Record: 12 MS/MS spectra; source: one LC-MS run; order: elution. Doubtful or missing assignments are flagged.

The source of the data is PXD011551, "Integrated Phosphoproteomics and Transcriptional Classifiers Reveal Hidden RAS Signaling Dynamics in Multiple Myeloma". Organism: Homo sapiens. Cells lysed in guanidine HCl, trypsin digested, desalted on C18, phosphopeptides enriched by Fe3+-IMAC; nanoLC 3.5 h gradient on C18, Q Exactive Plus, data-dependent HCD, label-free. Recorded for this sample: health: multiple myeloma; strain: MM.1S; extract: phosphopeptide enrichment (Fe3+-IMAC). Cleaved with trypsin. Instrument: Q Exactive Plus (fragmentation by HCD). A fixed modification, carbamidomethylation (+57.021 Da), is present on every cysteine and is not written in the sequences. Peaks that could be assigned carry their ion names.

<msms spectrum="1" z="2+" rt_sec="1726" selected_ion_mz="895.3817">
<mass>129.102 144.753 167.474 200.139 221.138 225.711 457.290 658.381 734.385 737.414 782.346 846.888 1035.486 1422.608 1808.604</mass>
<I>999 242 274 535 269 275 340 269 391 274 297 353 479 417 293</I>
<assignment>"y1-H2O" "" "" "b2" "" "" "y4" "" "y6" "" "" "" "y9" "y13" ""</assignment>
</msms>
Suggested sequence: KAS[+79.9663]GSENEGDYNPGRK at M+1 (likely, 65%); else KASGS[+79.9663]ENEGDYNPGRK at M+1 (long shot, 15%); else KAS[+79.9663]GSEN[+0.9840]EGDYNPGRK (long shot, 5%)

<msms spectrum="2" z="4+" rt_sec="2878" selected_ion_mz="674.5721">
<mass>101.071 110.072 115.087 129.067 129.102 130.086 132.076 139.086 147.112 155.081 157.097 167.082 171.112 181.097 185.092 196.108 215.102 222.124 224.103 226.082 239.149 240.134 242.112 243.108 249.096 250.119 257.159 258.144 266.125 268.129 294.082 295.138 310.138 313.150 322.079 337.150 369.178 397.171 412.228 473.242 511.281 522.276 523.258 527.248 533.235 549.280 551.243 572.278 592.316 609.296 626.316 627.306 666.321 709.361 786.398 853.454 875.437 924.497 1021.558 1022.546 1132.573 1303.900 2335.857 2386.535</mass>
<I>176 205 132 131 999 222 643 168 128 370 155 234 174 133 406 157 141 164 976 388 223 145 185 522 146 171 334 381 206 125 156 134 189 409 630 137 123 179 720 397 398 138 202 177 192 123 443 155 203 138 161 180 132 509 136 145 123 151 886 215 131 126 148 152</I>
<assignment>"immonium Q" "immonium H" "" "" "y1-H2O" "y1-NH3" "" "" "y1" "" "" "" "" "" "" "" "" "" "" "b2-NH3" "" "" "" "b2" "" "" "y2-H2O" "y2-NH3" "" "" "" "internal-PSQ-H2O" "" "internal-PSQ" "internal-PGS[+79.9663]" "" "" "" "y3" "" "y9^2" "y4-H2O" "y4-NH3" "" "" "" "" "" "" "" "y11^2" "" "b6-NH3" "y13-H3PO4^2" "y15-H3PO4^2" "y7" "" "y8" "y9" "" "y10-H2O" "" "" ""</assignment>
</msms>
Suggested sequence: NQKPSQVNGAPGS[+79.9663]PTEPAGQKQHQK at M+2 (likely, 70%); else NQKPS[+79.9663]QVN[+0.9840]GAPGSPTEPAGQKQHQK at M+1 (long shot, 10%)

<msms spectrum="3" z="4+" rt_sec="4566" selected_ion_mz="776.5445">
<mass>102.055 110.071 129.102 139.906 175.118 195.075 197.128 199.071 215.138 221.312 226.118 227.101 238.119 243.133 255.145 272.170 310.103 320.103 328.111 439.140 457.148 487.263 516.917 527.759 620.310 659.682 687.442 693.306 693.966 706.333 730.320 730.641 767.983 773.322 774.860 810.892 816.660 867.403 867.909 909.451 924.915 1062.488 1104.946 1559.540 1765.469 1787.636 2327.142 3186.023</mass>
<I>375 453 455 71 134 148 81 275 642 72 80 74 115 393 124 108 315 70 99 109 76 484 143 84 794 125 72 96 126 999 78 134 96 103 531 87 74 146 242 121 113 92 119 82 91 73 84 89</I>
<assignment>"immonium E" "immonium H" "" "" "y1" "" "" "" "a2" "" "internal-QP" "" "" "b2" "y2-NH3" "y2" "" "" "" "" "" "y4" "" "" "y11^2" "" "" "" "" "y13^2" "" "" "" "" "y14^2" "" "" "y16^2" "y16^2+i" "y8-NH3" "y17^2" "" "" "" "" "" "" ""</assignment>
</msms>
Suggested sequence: IET[+79.9663]DEEES[+79.9663]CDNAHGDANQPARDSQPR at M+2 (very likely, 90%)
Matched intensity: 60%; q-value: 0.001

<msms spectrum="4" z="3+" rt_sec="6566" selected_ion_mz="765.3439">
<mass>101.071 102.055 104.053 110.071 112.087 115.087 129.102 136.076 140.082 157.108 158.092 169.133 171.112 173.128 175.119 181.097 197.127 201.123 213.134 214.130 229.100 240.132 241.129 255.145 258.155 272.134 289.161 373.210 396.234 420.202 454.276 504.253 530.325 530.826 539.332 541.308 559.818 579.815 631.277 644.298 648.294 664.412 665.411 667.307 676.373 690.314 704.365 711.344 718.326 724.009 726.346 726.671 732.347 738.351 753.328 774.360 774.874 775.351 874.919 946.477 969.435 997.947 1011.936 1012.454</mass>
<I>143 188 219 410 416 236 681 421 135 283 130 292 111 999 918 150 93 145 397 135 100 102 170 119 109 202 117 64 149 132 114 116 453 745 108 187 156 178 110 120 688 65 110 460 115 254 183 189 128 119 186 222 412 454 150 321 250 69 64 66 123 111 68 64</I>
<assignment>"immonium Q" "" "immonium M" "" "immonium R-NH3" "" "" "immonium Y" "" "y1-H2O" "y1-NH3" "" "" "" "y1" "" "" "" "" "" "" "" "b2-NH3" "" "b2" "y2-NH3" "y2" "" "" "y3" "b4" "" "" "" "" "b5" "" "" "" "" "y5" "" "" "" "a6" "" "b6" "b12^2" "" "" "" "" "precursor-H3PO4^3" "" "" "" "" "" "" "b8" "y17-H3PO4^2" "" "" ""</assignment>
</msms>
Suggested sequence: RTPVSYQNTMSRGS[+79.9663]PMMNR at M+1 (very likely, 90%)
Matched intensity: 36%; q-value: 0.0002

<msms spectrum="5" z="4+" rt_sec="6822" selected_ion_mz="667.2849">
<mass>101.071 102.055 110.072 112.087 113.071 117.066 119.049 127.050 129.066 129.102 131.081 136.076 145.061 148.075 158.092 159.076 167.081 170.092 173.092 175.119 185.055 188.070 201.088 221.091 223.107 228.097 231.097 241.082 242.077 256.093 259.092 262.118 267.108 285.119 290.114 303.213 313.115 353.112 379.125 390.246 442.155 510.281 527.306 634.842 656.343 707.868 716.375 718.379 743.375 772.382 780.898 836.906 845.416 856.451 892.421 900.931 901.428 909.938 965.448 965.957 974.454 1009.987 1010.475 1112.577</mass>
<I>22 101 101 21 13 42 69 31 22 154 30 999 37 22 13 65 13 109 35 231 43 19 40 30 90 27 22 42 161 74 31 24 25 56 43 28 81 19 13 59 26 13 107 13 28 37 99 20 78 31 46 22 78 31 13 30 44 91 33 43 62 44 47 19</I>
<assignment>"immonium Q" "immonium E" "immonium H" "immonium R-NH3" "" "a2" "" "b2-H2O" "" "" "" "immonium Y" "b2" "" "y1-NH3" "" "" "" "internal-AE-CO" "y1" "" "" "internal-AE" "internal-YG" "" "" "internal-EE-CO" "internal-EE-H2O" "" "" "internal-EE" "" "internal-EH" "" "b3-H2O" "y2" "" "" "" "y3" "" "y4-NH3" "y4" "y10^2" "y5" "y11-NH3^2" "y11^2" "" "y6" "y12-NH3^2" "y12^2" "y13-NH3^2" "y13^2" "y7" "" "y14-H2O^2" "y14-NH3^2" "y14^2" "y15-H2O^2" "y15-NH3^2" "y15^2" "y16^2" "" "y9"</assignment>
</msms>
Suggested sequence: GSYGS[+79.9663]DAEEEEYRQQLSEHSKR at M+1 (toss-up, 50%); else GS[+79.9663]YGSDAEEEEYRQQLSEHSKR at M+1 (toss-up, 40%); else GSY[+79.9663]GSDAEEEEYRQQLSEHSKR at M+1 (long shot, 5%)
The doubt is over which residue is modified.

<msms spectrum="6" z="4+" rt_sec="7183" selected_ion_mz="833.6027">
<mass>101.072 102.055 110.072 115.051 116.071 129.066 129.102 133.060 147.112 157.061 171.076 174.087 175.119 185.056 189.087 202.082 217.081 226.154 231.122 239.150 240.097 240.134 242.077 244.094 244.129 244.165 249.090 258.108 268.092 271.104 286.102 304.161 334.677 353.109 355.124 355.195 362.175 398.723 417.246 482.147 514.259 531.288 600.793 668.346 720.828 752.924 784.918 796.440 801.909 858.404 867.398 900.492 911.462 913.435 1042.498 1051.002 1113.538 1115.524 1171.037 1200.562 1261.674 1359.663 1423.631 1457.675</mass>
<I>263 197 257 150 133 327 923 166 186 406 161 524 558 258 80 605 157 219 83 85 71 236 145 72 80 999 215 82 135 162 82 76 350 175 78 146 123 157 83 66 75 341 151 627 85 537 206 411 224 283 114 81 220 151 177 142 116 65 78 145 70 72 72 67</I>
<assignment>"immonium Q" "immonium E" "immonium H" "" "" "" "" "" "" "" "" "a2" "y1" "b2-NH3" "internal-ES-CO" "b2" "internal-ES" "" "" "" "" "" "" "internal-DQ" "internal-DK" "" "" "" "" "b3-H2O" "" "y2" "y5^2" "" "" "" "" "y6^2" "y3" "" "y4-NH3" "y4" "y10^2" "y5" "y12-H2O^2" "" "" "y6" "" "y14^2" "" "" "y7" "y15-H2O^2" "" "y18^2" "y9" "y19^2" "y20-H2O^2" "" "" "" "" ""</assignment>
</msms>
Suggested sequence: NSST[+79.9663]DQGSDEEGSLQKEQ[+0.9840]ESAMDKHNLER at M+1 (long shot, 35%); else NSS[+79.9663]TDQGSDEEGSLQKEQESAMDKHNLER at M+2 (long shot, 20%); else NSSTDQGSDEEGS[+79.9663]LQKEQESAMDKHNLER at M+2 (long shot, 10%); else NSSTDQGS[+79.9663]DEEGSLQKEQESAMDKHNLER at M+2 (long shot, 10%)

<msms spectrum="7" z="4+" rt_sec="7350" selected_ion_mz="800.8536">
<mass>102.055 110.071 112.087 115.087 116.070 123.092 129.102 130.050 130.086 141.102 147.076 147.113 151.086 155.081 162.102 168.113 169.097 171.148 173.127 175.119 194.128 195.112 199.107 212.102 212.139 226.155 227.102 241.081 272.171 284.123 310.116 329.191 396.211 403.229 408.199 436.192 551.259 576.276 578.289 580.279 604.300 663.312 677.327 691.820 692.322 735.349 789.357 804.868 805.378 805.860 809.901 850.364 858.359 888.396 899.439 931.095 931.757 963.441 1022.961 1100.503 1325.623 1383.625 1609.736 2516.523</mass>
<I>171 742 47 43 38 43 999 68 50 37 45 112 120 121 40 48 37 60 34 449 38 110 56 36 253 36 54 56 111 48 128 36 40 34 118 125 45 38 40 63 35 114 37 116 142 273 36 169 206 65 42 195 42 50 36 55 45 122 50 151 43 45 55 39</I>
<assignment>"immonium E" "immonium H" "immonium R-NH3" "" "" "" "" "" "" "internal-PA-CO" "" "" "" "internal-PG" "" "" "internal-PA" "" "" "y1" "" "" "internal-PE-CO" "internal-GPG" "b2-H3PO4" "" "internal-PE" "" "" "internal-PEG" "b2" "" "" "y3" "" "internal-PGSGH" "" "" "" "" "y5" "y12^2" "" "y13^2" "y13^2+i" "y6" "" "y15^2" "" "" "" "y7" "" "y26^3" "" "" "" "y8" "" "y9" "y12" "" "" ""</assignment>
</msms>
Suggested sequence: KT[+79.9663]PEGRAS[+79.9663]PAPGSGHPEGPGAHLDMNSLDR at M+2 (toss-up, 60%); else KT[+79.9663]PEGRASPAPGS[+79.9663]GHPEGPGAHLDMNSLDR at M+2 (long shot, 20%)
The doubt is over which residue is modified.

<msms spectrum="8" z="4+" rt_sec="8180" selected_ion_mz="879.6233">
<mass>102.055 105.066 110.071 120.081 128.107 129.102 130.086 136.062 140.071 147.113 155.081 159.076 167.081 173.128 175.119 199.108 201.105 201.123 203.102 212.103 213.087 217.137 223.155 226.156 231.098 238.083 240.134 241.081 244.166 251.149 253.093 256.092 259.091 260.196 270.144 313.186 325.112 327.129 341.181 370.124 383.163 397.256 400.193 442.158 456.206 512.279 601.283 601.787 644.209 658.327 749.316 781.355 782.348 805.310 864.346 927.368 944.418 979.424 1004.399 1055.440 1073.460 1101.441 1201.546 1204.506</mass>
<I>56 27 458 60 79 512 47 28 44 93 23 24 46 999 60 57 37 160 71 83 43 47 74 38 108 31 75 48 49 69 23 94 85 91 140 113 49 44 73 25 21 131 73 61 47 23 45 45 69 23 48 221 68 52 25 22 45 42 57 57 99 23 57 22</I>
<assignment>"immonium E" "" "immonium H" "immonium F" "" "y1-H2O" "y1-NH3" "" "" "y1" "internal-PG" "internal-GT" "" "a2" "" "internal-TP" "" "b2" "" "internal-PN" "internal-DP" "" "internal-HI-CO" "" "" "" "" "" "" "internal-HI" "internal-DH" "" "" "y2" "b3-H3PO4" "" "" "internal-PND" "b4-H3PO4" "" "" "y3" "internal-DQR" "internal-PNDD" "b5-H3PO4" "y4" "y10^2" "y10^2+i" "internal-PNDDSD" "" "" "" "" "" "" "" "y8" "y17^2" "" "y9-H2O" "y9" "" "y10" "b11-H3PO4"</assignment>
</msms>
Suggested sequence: SIS[+79.9663]ADSFDQRDPGTPNDDSDIKECNSADHIK at M+1 (toss-up, 50%); else SISADSFDQRDPGT[+79.9663]PNDDSDIKECNSADHIK at M+1 (long shot, 25%); else SISADS[+79.9663]FDQRDPGTPNDDSDIKECNSADHIK at M+1 (long shot, 15%)
The doubt is over which residue is modified.

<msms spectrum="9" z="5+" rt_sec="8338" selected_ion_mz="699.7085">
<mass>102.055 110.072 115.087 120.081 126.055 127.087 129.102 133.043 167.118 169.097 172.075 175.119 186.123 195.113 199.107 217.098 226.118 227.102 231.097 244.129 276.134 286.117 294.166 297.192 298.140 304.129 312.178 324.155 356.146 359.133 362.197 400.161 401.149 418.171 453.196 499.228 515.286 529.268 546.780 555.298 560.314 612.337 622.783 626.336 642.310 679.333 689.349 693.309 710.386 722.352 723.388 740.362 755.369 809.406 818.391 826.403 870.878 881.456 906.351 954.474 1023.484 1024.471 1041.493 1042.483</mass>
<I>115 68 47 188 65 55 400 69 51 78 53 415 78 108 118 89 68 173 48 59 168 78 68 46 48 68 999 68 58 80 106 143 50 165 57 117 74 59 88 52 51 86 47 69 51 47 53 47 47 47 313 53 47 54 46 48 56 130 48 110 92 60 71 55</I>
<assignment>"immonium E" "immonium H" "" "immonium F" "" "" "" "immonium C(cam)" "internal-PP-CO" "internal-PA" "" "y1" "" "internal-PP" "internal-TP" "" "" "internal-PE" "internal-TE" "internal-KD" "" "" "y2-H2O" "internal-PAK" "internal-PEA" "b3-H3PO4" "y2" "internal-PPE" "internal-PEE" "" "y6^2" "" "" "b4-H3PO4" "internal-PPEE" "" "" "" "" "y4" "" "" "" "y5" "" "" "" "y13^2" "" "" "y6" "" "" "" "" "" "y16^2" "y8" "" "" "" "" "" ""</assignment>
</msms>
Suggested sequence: SS[+79.9663]FNVSDVARPEAAGSPPEEGGCTEGTPAKDHR at M+2 (toss-up, 40%); else S[+79.9663]SFNVSDVARPEAAGSPPEEGGCTEGTPAKDHR at M+2 (long shot, 25%); else SSFNVSDVARPEAAGS[+79.9663]PPEEGGCTEGTPAKDHR at M+2 (long shot, 20%); else SSFNVS[+79.9663]DVARPEAAGSPPEEGGCTEGTPAKDHR at M+2 (long shot, 5%)
The doubt is over which residue is modified.

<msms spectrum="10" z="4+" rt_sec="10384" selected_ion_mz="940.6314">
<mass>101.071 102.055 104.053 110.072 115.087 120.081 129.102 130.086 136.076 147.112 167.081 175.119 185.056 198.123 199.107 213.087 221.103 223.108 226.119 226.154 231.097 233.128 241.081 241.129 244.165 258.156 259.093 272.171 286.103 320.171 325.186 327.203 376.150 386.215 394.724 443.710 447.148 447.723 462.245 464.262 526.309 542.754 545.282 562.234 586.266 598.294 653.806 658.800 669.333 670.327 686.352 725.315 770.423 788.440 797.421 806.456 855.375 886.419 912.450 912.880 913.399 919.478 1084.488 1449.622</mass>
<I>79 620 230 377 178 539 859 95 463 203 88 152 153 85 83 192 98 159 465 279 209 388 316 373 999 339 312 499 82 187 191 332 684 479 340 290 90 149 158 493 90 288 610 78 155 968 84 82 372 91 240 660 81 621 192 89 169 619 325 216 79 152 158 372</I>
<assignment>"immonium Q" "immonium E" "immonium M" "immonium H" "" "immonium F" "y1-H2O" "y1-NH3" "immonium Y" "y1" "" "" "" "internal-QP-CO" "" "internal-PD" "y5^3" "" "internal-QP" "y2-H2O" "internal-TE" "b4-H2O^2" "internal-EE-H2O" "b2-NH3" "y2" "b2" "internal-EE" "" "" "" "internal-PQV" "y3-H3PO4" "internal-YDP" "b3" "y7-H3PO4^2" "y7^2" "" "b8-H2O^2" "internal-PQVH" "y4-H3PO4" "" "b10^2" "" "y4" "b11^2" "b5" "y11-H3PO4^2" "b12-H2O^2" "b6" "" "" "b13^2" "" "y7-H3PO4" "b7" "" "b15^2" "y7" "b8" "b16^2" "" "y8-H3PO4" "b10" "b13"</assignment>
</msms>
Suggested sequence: TRQPDAKDGDSYDPYDFS[+79.9663]DTEEEMPQVHT[+79.9663]PK at M+1 (likely, 65%); else TRQPDAKDGDSYDPYDFSDT[+79.9663]EEEMPQVHT[+79.9663]PK at M+1 (long shot, 30%)
The doubt is over which residue is modified.

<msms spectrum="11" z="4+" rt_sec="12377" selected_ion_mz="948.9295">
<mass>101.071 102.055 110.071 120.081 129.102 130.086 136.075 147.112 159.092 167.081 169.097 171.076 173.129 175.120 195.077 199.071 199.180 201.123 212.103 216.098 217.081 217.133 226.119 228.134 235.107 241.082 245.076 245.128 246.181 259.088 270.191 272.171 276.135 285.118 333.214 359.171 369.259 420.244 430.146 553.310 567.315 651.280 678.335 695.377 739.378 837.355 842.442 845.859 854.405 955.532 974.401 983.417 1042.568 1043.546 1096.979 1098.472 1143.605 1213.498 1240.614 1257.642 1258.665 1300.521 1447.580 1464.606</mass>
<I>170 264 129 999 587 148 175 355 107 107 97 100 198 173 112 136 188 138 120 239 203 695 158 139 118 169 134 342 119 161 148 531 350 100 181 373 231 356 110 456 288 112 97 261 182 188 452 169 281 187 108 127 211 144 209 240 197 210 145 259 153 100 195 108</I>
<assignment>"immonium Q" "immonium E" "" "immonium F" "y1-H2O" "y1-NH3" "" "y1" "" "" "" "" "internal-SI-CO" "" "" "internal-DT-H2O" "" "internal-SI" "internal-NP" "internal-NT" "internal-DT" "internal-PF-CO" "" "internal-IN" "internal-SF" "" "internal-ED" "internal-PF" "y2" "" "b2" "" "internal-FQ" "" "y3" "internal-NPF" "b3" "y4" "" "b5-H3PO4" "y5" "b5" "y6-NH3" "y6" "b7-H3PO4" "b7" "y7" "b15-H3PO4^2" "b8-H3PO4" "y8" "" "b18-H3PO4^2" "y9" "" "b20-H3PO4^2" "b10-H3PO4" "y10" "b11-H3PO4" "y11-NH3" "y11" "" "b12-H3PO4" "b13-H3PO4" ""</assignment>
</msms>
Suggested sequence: RIVS[+79.9663]DGEDEDDSFKDTSSINPFNTSLFQFSSVK at M+1 (very likely, 95%)
Matched intensity: 79%; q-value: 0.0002

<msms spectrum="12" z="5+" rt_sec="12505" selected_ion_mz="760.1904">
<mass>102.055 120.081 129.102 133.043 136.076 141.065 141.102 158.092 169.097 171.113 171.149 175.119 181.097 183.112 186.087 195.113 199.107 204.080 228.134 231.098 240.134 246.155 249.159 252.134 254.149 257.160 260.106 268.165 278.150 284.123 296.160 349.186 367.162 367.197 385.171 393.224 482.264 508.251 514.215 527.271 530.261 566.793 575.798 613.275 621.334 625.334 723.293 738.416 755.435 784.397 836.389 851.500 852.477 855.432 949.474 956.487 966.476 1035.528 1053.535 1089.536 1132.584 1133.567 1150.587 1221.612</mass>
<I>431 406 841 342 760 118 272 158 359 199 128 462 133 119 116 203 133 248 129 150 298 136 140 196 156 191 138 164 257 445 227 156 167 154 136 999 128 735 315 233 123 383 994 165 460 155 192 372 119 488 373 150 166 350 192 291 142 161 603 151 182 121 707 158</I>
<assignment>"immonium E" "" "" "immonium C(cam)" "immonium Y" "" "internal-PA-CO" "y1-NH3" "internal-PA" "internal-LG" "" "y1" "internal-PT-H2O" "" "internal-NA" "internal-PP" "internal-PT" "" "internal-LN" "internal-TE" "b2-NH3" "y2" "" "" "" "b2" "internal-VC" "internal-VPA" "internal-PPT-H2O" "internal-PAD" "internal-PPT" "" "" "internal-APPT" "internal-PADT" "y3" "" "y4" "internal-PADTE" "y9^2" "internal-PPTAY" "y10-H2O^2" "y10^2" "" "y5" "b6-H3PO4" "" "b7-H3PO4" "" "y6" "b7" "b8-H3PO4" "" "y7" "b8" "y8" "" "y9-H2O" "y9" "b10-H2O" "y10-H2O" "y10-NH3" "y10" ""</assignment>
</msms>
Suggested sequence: KQS[+79.9663]LGELIGTLNAAKVPADTEVVCAPPTAYIDFAR at M+1 (very likely, 85%)
Matched intensity: 80%; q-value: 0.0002